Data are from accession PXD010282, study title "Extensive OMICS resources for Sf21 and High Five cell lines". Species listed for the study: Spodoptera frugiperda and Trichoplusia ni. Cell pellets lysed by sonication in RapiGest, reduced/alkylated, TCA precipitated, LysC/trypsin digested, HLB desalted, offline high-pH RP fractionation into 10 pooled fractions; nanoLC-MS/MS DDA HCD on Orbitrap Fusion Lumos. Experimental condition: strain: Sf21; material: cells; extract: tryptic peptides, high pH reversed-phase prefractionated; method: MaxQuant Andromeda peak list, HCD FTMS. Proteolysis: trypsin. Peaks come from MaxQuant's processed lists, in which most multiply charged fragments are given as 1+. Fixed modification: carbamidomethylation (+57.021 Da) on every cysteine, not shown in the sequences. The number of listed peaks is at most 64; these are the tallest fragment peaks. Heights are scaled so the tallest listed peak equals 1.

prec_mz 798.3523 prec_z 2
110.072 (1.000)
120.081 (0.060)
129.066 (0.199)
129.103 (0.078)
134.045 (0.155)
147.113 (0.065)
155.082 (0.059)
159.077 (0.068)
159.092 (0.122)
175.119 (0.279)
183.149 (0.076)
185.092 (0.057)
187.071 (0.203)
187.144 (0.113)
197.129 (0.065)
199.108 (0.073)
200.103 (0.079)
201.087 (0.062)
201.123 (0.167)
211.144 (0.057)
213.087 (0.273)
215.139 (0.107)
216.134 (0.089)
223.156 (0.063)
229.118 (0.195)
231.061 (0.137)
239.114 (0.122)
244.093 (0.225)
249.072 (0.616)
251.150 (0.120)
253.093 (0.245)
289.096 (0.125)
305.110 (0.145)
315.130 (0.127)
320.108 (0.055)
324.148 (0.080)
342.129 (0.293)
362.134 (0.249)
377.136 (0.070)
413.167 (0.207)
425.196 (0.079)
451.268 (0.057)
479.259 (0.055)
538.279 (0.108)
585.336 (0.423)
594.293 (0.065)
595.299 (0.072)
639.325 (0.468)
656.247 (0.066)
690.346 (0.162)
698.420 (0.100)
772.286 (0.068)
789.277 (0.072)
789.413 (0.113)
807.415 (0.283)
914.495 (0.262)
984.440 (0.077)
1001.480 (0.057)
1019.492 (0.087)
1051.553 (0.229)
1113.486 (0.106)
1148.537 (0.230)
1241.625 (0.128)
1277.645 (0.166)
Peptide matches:
* LTWHTPAPDEAGADD (near certain)
PTMs: none; Monoisotopic mass: 1594.6900 Da; Cleavages seen: 9 of 14; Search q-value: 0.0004; Source protein: Heterochromatin protein 1 (LOC118274466, A0A2H1V4I1)
Ions assigned:
110.072 (1.000) (H immonium)
120.081 (0.060) (unassigned)
129.066 (0.199) (unassigned)
129.103 (0.078) (unassigned)
134.045 (0.155) (y1)
147.113 (0.065) (unassigned)
155.082 (0.059) (unassigned)
159.077 (0.068) (unassigned)
159.092 (0.122) (W immonium)
175.119 (0.279) (unassigned)
183.149 (0.076) (unassigned)
185.092 (0.057) (unassigned)
187.071 (0.203) (unassigned)
187.144 (0.113) (a2)
197.129 (0.065) (b2-H2O)
199.108 (0.073) (unassigned)
200.103 (0.079) (int AGA)
201.087 (0.062) (unassigned)
201.123 (0.167) (unassigned)
211.144 (0.057) (unassigned)
213.087 (0.273) (unassigned)
215.139 (0.107) (b2)
216.134 (0.089) (unassigned)
223.156 (0.063) (unassigned)
229.118 (0.195) (unassigned)
231.061 (0.137) (y2-H2O)
239.114 (0.122) (unassigned)
244.093 (0.225) (int GAD)
249.072 (0.616) (y2)
251.150 (0.120) (unassigned)
253.093 (0.245) (unassigned)
289.096 (0.125) (unassigned)
305.110 (0.145) (unassigned)
315.130 (0.127) (int AGAD)
320.108 (0.055) (y3)
324.148 (0.080) (unassigned)
342.129 (0.293) (int PDE)
362.134 (0.249) (unassigned)
377.136 (0.070) (unassigned)
413.167 (0.207) (int APDE)
425.196 (0.079) (int TWH)
451.268 (0.057) (unassigned)
479.259 (0.055) (unassigned)
538.279 (0.108) (b4)
585.336 (0.423) (unassigned)
594.293 (0.065) (unassigned)
595.299 (0.072) (unassigned)
639.325 (0.468) (b5)
656.247 (0.066) (unassigned)
690.346 (0.162) (unassigned)
698.420 (0.100) (unassigned)
772.286 (0.068) (unassigned)
789.277 (0.072) (unassigned)
789.413 (0.113) (unassigned)
807.415 (0.283) (b7)
914.495 (0.262) (unassigned)
984.440 (0.077) (unassigned)
1001.480 (0.057) (b9-H2O)
1019.492 (0.087) (b9)
1051.553 (0.229) (unassigned)
1113.486 (0.106) (unassigned)
1148.537 (0.230) (b10)
1241.625 (0.128) (unassigned)
1277.645 (0.166) (unassigned)